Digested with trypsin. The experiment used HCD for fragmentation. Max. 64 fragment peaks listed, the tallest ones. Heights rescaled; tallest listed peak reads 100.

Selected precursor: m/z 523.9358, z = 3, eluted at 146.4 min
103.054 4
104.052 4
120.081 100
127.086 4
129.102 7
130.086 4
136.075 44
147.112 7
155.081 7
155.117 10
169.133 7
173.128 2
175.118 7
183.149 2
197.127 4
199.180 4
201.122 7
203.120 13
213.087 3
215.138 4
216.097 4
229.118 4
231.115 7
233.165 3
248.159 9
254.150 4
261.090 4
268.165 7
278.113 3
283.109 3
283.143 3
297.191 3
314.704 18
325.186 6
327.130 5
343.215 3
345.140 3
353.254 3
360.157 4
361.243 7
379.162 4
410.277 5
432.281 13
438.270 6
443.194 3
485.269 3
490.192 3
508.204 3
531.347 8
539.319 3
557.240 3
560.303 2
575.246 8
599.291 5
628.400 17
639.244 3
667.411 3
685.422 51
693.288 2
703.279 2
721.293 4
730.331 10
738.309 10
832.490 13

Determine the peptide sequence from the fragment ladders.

Precursor: m/z 523.9358; charge: 3+; neutral mass: 1568.786 Da.

y ladder (C-terminus first), start = water + proton (19.018):
y1 147.112: +128.094 = K
y2 248.159: +101.047 = T
y3 361.243: +113.084 = L/I
y4 432.281: +71.038 = A
y5 531.347: +99.066 = V
y6 628.400: +97.053 = P
y7 685.422: +57.022 = G
y8 832.490: +147.068 = F
Difference between MH+ and the last y ion: 737.30 = an unresolved gap

b series from the N-terminal end, starting value H+ (1.007):
b2 231.115: +230.108 = a gap consistent with E + T, or M + V
b3 360.157: +129.042 = E
b5 575.246: +215.089 = a gap consistent with N + T, or Q + S
b6 738.309: +163.063 = Y

From these steps alone: (230.108 Da)E(215.089 Da)YFGPVALTK. Leu and Ile weigh the same, so both are written L.

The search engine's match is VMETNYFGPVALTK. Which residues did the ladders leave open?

VM accounts for the 230.108 gap (calc. 230.109).
TN accounts for the 215.089 gap (calc. 215.091).
The peptide's calculated mass is 1568.791 Da.

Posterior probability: 0.99
Marked peaks:
104.052 → M immonium
120.081 → F immonium
127.086 → int(GP-28)
129.102 → y1-18
130.086 → y1-17
136.075 → Y immonium
147.112 → y1
155.081 → int(GP)
169.133 → int(PV-28)
197.127 → int(PV)
203.120 → a2
215.138 → int(LT)
216.097 → int(TN)
231.115 → b2
248.159 → y2
254.150 → int(GPV)
261.090 → int(ME)
268.165 → int(PVA)
278.113 → int(NY)
314.704 → y6(2+)
325.186 → int(GPVA)
327.130 → int(ETN-18)
343.215 → y7(2+)
345.140 → int(ETN)
360.157 → b3
361.243 → y3
379.162 → int(TNY)
432.281 → y4
443.194 → b4-18
508.204 → int(ETNY)
531.347 → y5
557.240 → b5-18
575.246 → b5
628.400 → y6
667.411 → y7-18
685.422 → y7
738.309 → b6
832.490 → y8